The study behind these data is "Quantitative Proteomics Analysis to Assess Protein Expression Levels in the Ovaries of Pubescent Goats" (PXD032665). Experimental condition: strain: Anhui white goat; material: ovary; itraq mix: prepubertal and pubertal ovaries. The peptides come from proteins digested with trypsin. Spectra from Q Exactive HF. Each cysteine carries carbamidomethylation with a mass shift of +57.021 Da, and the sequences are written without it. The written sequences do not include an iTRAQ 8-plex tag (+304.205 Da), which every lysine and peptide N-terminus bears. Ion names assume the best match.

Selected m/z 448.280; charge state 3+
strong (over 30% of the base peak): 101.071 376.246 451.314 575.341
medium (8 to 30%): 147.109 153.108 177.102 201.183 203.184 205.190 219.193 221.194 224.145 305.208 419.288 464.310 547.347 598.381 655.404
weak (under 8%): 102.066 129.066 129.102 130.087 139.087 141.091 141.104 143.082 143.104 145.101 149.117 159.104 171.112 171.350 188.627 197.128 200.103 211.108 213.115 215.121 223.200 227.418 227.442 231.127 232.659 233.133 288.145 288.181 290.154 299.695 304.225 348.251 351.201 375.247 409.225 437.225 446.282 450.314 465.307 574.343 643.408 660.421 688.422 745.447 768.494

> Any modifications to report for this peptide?
No, there is none to report.

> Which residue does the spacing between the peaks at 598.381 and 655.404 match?
They sit 57.023 apart, and that matches glycine (G) (residue mass 57.021).

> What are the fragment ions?
451.314 y1+, 598.381 y2+, 299.695 y2++, 655.404 y3+, 768.494 y4+, 376.246 b1+, 575.341 b3+, 688.422 b4+, 745.447 b5+, 348.251 a1+, 419.288 a2+, 547.347 a3+, 171.112 internal LG, 200.103 internal AQ, 101.071 Imm-Q, 305.208 tag ion

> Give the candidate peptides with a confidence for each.
1) AAQLGFK	98%

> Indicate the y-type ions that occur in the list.
y1, y2, y3 and y4.

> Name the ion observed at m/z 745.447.
m/z 745.447: b5+, the first 5 residues (AAQLG), charge 1+.